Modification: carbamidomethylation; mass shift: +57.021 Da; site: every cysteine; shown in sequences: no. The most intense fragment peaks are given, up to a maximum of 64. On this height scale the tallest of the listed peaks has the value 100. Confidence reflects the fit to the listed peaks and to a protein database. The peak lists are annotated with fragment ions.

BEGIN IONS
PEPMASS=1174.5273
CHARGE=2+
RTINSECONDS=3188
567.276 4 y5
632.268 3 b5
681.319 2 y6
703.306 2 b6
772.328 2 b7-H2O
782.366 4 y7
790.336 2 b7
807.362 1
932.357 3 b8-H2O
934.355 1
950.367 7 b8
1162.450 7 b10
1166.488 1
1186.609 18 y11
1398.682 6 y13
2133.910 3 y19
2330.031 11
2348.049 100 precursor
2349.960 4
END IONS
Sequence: TIECQASCPDPPPITNGDFTK (prob. 0.90)
Chemical formula: C99H154N26O36S2; Matched intensity: 89%; Cleavages seen: 9 of 20; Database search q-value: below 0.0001; Source protein: Sushi domain-containing protein (A0A8K9XAW5); Protein positions: 140-160; Neutral mass: 2347.040 Da

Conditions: Whole fluids stacked on NuPAGE gel and in-gel trypsin digested; HPLC fractions digested in solution. nanoLC on Aurora C18 column with 120 min (fluids) or 40 min (fractions) gradient, timsTOF Pro PASEF DDA. Digested with trypsin. Recorded on timsTOF Pro.